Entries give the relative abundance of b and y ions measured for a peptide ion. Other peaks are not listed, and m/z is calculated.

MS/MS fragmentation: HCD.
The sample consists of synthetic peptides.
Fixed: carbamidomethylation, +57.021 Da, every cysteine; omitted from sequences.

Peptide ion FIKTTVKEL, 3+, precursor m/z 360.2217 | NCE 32
[389.239,1000](y3)  [132.102,466](y1)  [690.403,307](y6)  [488.308,209](y4)  [409.753,180](y7++)  [818.498,140](y7)
[818.513,140](b7)  [589.356,133](y5)  [490.302,93](b4)  [591.350,67](b5)  [261.160,33](b2)

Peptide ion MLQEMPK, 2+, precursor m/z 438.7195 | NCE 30
[244.166,1000](y2)  [632.307,899](y5)  [745.391,746](y6)  [375.206,423](y3)  [147.113,327](y1)  [504.249,230](y4)
[245.132,194](b2)  [373.190,137](b3)  [373.199,137](y6++)  [502.233,85](b4)

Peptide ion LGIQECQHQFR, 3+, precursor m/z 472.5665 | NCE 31
[651.804,1000](y10++)  [587.305,462](y4)  [566.751,454](y8++)  [450.246,430](y3)  [322.187,353](y2)  [1004.437,331](y7)
[171.113,323](b2)  [875.394,321](y6)  [175.119,248](y1)  [623.293,244](y9++)  [502.722,237](y7++)  [715.363,202](y5)
[438.201,148](y6++)  [1132.495,146](y8)  [294.156,54](y4++)  [358.185,23](y5++)  [284.197,20](b3)

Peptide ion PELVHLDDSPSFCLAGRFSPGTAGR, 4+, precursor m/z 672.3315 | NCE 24
[675.341,1000](y13++)  [840.917,851](y16++)  [645.331,818](y7)  [560.947,619](y16+++)  [595.325,541](y12++)  [538.783,480](y11++)
[503.746,471](b9++)  [792.391,457](y15++)  [792.400,457](y8)  [748.875,360](y14++)  [460.230,356](b8++)  [1006.484,287](b9)
[863.755,260](y24+++)  [804.425,255](b7)  [402.716,236](b7++)  [820.741,233](y23+++)  [227.103,233](b2)  [884.433,222](y17++)
[576.314,203](b5)  [795.383,187](b22+++)  [503.265,171](y10++)  [558.299,169](y6)  [1056.002,156](y20++)  [552.272,135](b10++)
[345.203,123](b6++)  [632.309,116](b17+++)  [439.255,105](b4)  [279.653,100](y6++)  [340.187,81](b3)  [288.661,79](b5++)

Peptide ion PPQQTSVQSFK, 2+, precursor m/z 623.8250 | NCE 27
[575.299,1000](y10++)  [147.113,249](y1)  [552.278,185](b5)  [381.213,146](y3)  [738.378,143](b7)  [294.181,137](y2)
[866.437,124](b8)  [924.479,93](y8)  [509.272,93](y4)  [796.420,87](y7)  [323.171,81](b3)  [953.469,77](b9)
[1149.590,67](y10)  [451.230,63](b4)  [1052.537,53](y9)  [1100.537,47](b10)  [195.113,46](b2)  [526.772,45](y9++)
[695.372,45](y6)  [639.310,44](b6)

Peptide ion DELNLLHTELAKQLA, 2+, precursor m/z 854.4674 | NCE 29
[753.402,1000](b13++)  [809.944,664](b14++)  [1249.642,441](b11)  [245.077,361](b2)  [585.288,360](b5)  [472.204,315](b4)
[1178.605,293](b10)  [1010.563,265](y9)  [459.293,254](y4)  [331.198,224](y3)  [835.431,207](b7)  [1377.737,201](b12)
[698.372,192](b6)  [1065.521,179](b9)  [358.161,176](b3)  [530.330,150](y5)  [1123.647,125](y10)  [873.504,109](y8)
[732.433,108](y13++)  [936.479,99](b8)  [643.414,69](y6)  [675.891,66](y12++)  [203.139,62](y2)  [689.372,62](b12++)
[772.456,51](y7)  [796.954,44](y14++)  [505.785,35](y9++)  [1236.731,31](y11)  [618.869,26](y11++)  [1350.774,22](y12)
[625.325,20](b11++)  [533.264,19](b9++)  [589.806,16](b10++)  [562.327,12](y10++)

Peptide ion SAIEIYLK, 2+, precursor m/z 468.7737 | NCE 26
[778.471,1000](y6)  [665.387,931](y5)  [159.076,413](b2)  [536.344,404](y4)  [389.739,303](y6++)  [423.260,172](y3)
[260.197,102](y2)  [147.113,93](y1)  [849.508,84](y7)  [272.160,81](b3)  [401.203,50](b4)  [514.287,18](b5)
[677.350,16](b6)  [425.258,16](y7++)  [790.435,8](b7)

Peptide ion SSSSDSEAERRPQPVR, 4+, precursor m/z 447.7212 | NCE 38
[538.605,1000](y14+++)  [442.241,756](y11+++)  [509.594,354](y13+++)  [567.615,349](y15+++)  [175.119,308](y1)  [175.071,276](b2)
[480.583,268](y12+++)  [596.352,182](y5)  [303.523,171](y7+++)  [370.216,161](y9+++)  [371.240,74](y3)  [720.371,73](y12++)
[454.780,61](y7++)  [413.230,58](y10+++)  [662.858,51](y11++)  [376.730,38](y6++)  [554.820,34](y9++)